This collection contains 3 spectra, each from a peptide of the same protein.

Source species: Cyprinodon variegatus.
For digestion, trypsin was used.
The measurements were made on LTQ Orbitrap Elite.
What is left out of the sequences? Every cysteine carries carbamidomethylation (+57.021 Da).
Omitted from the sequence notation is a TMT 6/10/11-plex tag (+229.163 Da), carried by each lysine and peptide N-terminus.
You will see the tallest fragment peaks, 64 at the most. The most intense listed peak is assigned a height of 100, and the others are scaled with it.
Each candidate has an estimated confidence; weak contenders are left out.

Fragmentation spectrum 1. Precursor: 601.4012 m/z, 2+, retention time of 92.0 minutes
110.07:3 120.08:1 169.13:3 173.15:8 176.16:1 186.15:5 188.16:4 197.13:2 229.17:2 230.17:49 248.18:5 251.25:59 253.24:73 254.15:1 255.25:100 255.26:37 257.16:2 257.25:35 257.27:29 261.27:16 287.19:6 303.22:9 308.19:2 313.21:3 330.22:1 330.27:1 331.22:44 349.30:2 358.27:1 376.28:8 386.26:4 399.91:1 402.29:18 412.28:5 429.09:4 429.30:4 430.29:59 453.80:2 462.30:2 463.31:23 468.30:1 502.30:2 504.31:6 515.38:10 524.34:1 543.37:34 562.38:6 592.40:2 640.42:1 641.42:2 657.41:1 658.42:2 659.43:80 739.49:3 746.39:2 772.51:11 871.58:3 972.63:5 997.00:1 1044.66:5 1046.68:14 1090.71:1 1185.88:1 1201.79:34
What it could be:
1) TVIPVSK: 0.99
Peaks accounted for:
- y4+, 659.43
- b2+, 430.29
- cleaved tag, 230.17
- b1+, 331.22
- b3+, 543.37
- parent+, 1201.79
- y2+, 463.31
- a2+, 402.29
- y5+, 772.51
- a3+, 515.38
- a1+, 303.22
- y1+, 376.28
- y3+, 562.38
- b2-H2O+, 412.28
- b5+, 739.49
- y6+, 871.58
- y4-H2O+, 641.42
- parent-H2O++, 592.40
- y4++, 330.22
- y1-H2O+, 358.27
- b4+, 640.42

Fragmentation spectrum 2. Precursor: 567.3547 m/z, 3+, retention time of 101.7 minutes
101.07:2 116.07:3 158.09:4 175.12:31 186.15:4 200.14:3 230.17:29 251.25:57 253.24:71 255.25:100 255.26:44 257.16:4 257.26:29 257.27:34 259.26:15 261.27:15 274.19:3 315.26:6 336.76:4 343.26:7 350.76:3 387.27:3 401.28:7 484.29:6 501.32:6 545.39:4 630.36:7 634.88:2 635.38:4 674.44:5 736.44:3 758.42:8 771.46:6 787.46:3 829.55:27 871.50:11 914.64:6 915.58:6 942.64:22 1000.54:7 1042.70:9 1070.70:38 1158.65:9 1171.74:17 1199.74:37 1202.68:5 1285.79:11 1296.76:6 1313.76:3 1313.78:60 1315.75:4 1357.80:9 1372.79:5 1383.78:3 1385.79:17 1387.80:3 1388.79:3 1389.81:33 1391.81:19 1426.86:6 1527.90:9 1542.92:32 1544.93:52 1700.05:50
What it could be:
1) LKELQENLVR: 0.99
Peaks accounted for:
- b7+, 1313.78
- parent+, 1700.05
- b5+, 1070.70
- b6+, 1199.74
- y1+, 175.12
- cleaved tag, 230.17
- b3+, 829.55
- b4+, 942.64
- a6+, 1171.74
- y7+, 871.50
- a7+, 1285.79
- y9+, 1357.80
- a5+, 1042.70
- y6+, 758.42
- y8+, 1000.54
- y5+, 630.36
- b1+, 343.26
- y4+, 501.32
- b8+, 1426.86
- y4-NH3+, 484.29
- a1+, 315.26
- a4+, 914.64
- b7-NH3+, 1296.76
- y2-NH3+, 257.16
- y1-NH3+, 158.09
- b2++, 350.76
- y3+, 387.27
- y2+, 274.19
- immonium Q, 101.07

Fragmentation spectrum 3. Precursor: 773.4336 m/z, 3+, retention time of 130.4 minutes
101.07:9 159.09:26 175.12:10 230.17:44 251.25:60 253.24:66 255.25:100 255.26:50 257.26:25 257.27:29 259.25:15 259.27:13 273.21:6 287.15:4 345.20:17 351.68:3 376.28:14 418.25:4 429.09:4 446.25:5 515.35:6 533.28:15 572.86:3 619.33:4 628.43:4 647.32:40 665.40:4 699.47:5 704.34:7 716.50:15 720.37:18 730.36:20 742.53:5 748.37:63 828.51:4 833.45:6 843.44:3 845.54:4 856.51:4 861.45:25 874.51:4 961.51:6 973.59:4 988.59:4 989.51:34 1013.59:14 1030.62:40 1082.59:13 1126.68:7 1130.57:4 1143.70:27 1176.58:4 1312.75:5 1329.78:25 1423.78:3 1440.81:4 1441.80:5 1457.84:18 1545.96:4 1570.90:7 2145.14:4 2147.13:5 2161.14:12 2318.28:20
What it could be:
1) DTSNTIQWLGQEALKR: 0.99
Peaks accounted for:
- b5+, 748.37
- cleaved tag, 230.17
- y7+, 1030.62
- b4+, 647.32
- b7+, 989.51
- y8+, 1143.70
- immonium W, 159.09
- y9+, 1329.78
- b6+, 861.45
- parent+, 2318.28
- b5-H2O+, 730.36
- y10+, 1457.84
- a5+, 720.37
- b1+, 345.20
- b3+, 533.28
- y4+, 716.50
- y7-NH3+, 1013.59
- y1+, 175.12
- immonium Q, 101.07
- y8-NH3+, 1126.68
- y2-NH3+, 515.35
- a7+, 961.51
- a6+, 833.45
- b2+, 446.25
- y9-NH3+, 1312.75
- y10-NH3+ isotope, 1441.80
- y4-NH3+, 699.47
- y10-NH3+, 1440.81
- y5+, 845.54
- a4+, 619.33
- y6+, 973.59
- y5-NH3+, 828.51
- y3-NH3+, 628.43
- a2+, 418.25
- y9++, 665.40
- b6-H2O+, 843.44

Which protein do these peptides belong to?
Histidine ammonia-lyase (A0A3Q2DZE0).

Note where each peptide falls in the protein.
DTSNTIQWLGQEALKR (19-34), TVIPVSK (176-182), LKELQENLVR (183-192).

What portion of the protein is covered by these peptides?
They cover 33 of 654 residues (5%).